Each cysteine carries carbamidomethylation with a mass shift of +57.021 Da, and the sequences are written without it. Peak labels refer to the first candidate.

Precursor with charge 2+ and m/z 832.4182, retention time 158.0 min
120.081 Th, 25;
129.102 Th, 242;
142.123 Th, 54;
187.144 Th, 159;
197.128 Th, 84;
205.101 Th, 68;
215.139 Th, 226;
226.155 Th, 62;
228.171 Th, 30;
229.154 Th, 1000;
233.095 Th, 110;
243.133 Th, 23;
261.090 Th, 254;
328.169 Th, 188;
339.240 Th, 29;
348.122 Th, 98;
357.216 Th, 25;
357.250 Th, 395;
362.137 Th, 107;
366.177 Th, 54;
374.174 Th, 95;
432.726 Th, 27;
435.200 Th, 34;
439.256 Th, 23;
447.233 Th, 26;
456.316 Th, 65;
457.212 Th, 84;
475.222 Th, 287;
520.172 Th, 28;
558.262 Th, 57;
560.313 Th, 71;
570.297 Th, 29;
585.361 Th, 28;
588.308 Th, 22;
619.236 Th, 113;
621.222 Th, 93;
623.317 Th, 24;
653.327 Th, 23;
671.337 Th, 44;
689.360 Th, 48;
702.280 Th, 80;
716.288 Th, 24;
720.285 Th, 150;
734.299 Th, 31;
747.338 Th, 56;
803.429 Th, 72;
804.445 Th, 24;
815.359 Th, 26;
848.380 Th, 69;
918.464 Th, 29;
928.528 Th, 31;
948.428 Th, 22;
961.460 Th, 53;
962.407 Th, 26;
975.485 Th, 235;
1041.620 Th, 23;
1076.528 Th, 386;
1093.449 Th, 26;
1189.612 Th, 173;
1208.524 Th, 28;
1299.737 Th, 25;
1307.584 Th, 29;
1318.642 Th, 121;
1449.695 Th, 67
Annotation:
229.15 y_2 +PI
357.25 y_3 +K
456.32 y_4 +V
585.36 y_5 +E
803.43 y_7 +SM
918.46 y_8 +D
975.49 y_9 +G
1076.53 y_10 +T
1189.61 y_11 +L
1318.64 y_12 +E
1449.70 y_13 +M
215.14 b_2 +LT
475.22 b_4 +ME
588.31 b_5 +L
689.36 b_6 +T
948.43 b_9 +GDS
1208.52 b_11 +ME
1307.58 b_12 +V
339.24 y_3-H2O
197.13 b_2-H2O
328.17 b_3-H2O
457.21 b_4-H2O
570.30 b_5-H2O
671.34 b_6-H2O
187.14 a_2
560.31 a_5
205.10 internal TM-CO
226.16 internal KP
228.17 internal VK
233.10 internal TM
243.13 internal EL
261.09 internal ME
348.12 internal SME
357.22 internal EVK
362.14 internal TME
374.17 internal MEL
Assignment: LTMELTGDSMEVKPI, secure, 99%
PTMs: none
Formula: C71H122N16O25S2
Precursor mass error: +0.6 ppm
Backbone bonds with an ion: 12 of 14
Protein: Sin3 histone deacetylase corepressor complex component SDS3 (SUDS3, Q9H7L9)
Taxon: Homo sapiens
Order not fixed by the main ion series: L1-T2, P14-I15

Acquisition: Taxon: Homo sapiens. Ion dissociation was performed by HCD.